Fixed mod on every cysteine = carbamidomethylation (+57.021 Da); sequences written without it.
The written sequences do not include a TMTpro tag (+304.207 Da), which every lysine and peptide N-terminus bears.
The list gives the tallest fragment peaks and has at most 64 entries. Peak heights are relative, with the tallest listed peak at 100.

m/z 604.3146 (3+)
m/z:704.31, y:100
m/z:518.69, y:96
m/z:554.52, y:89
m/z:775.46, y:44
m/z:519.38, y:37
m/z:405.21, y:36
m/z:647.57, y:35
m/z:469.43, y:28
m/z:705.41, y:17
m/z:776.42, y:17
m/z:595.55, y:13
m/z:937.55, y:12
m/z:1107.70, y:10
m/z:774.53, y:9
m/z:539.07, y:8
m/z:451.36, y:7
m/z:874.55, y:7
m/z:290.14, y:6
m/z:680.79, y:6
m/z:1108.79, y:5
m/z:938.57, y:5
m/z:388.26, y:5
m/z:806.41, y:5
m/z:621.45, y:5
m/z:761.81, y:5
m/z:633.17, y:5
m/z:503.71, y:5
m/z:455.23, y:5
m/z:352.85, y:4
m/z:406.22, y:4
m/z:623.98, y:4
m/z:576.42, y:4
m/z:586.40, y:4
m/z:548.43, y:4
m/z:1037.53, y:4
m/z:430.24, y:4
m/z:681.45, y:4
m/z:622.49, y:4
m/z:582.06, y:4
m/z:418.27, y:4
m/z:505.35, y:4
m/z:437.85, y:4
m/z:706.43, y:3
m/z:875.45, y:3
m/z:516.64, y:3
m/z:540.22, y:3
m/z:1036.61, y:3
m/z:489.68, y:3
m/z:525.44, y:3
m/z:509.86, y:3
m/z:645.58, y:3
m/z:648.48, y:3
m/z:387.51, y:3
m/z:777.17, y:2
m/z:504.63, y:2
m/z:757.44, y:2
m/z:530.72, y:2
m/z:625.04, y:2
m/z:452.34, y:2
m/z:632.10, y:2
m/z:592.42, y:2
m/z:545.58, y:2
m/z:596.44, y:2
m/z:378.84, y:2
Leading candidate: IGPSDYVAWLDDR
Match probability: 99%
Not ruled out: none
Chemical formula: C76[13C]7H124N18[15N]2O25
Monoisotopic mass: 1809.9222 Da
Precursor error: -0.1 ppm
Intensity explained: 71%
Bonds covered: 7 of 12
Termini: one end was not made by the enzyme
Assigned peaks:
290.14  y2
405.21  y3
775.46  y6
874.55  y7
437.85  y7++
1037.53  y8
774.53  b5
937.55  b6
469.43  b6++
1036.61  b7
518.69  b7++
1107.70  b8
554.52  b8++
647.57  b9++
704.31  y5 or b10++
406.22  y3 iso1
776.42  y6 iso1
875.45  y7 iso1
938.57  b6 iso1
1108.79  b8 iso1

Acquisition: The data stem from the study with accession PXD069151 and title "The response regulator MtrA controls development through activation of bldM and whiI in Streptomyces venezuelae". Organism: Streptomyces venezuelae. Mycelium from 5-day agar colonies lysed (SDS, French press, boiling), methanol/chloroform precipitated, trypsin digested, TMT16plex (12 channels) labelled, pooled, high-pH reversed-phase fractionated, analysed on Orbitrap Eclipse with RTS. Experimental condition: strain: NRRL B-65442; material: mycelium from agar colonies; time: 5 days; mixed channels: wild type and mtrA deletion, each on MYM agar and R2YE agar; genome: NZ_CP018074.1. Cleavage enzyme: trypsin. Acquired on Orbitrap Eclipse with CID. Low-resolution MS/MS; allow 0.5 m/z on fragment masses.